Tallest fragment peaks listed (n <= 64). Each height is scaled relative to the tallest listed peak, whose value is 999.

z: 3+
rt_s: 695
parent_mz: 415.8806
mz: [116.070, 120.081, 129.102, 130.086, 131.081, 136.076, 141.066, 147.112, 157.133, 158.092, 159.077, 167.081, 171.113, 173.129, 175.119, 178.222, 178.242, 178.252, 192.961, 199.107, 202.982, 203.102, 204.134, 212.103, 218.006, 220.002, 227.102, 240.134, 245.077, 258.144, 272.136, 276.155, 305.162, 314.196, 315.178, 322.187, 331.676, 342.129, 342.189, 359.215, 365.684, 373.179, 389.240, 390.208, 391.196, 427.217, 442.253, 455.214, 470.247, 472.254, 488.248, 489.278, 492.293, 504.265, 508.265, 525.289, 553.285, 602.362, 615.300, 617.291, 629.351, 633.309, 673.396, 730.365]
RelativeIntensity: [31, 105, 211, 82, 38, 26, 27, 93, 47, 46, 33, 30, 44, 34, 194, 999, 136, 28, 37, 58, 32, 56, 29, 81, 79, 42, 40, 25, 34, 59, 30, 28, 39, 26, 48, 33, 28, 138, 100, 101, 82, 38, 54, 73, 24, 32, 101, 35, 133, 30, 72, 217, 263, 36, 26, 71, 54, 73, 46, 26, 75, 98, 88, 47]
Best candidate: RANQM[Oxidation]HGLFR [99%]
Precursor error: +0.2 ppm
Matched intensity: 24%
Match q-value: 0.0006
Residues the ladder does not order: R1-N3, G7-L8
Peaks accounted for: 120.08 [F immonium] | 158.09 [y1-NH3] | 175.12 [y1] | 305.16 [y2-NH3] | 314.20 [a3] | 315.18 [y5^2] | 322.19 [y2] | 342.19 [b3] | 442.25 [a4] | 470.25 [b4] | 492.29 [y4] | 553.29 [b5-CH4SO] | 629.35 [y5]

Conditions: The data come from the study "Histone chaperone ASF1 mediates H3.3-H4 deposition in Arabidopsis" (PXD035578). Species of origin: Arabidopsis thaliana. Digestion enzyme: trypsin. Peptides were fragmented with HCD.